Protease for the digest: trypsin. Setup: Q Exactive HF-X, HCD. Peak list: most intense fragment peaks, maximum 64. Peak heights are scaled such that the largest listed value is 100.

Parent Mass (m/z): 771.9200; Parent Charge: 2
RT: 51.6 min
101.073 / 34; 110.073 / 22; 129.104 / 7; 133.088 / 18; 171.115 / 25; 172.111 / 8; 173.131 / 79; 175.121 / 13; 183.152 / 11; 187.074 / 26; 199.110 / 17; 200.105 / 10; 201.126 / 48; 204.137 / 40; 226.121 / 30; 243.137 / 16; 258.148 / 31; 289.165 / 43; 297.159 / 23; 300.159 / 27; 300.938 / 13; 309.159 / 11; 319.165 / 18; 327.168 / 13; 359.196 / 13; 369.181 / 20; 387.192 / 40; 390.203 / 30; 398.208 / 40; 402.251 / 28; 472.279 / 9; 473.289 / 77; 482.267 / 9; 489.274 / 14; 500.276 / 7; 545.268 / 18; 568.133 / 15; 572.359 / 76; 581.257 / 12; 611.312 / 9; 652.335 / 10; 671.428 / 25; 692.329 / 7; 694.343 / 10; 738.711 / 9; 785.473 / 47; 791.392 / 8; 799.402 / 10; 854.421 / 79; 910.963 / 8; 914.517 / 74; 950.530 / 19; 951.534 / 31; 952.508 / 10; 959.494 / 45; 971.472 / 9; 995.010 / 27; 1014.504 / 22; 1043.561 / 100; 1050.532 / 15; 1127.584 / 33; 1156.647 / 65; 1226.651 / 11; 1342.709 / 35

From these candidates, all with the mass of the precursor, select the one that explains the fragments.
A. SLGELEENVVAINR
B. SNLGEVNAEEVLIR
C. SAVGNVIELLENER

A; SLGELEENVVAINR.

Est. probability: 0.99
Assigned peaks: int. LG 171.115, a2 173.131, y1 175.121, int. GE 187.074, b2 201.126, int. EL 243.137, b3 258.148, y2 289.165, int. LGE 300.159, a4 359.196, b4-H2O 369.181, b4 387.192, y3 402.251, a5 472.279, y4 473.289, b5-H2O 482.267, b5 500.276, y5 572.359, b6-H2O 611.312, y6 671.428, y7 785.473, y8 914.517, b9 971.472, y9 1043.561, y10 1156.647, y12 1342.709